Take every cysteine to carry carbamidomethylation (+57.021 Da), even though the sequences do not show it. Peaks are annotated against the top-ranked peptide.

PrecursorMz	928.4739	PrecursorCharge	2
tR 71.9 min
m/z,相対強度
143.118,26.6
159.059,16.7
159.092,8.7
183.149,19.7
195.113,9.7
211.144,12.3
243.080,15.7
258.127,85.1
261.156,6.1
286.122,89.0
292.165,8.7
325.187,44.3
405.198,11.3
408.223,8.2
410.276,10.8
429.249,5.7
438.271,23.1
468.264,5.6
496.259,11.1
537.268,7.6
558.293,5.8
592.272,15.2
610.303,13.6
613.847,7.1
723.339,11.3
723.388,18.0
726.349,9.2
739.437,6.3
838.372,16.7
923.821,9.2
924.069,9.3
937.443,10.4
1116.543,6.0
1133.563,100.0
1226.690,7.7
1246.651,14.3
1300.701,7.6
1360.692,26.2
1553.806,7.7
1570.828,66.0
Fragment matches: y2+ at 261.156 | y3+ at 408.223 | y4+ at 537.268 | y6+ at 838.372 | y7+ at 937.443 | y9+ at 1133.563 | y10+ at 1246.651 | y11+ at 1360.692 | y13+ at 1570.828 | b2+ at 286.122 | b4+ at 496.259 | b5+ at 610.303 | b6+ at 723.388 | y9-NH3+ at 1116.543 | y13-NH3+ at 1553.806 | a2+ at 258.127 | a4+ at 468.264 | internal PI-CO at 183.149 | internal PI at 211.144 | internal PIN at 325.187 | internal PINL at 438.271 | internal PVVDWE at 726.349 | W immonium at 159.092
Interpretation: (+26.02)-VCPINLPVVDWEFNK
Estimated probability: 90%
Calculated monoisotopic mass: 1854.9338 Da; Matched intensity: 77%; Bond coverage: 9 of 14; Source protein: NAD(P)H-quinone oxidoreductase subunit I (ndhI, P26525); Protein's organism: Synechocystis sp.; Precursor neutral mass: 1854.933 Da; Residues the ladder does not order: V1-C2, P3-I4, P7-V8, D10-W11, N14-K15

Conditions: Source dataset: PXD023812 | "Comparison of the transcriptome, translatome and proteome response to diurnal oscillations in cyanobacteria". The material is from Synechocystis sp. PCC 6803 substr. GT-I. Experimental condition: strain: PCC 6803 substrain GT-I; material: cells; medium: BG-11; setting: turbidostat photobioreactor, artificial day-night light regime, 7% CO2. Peptides were produced with trypsin as the protease. The fragmentation method was HCD, and the measurements were made on Q Exactive HF.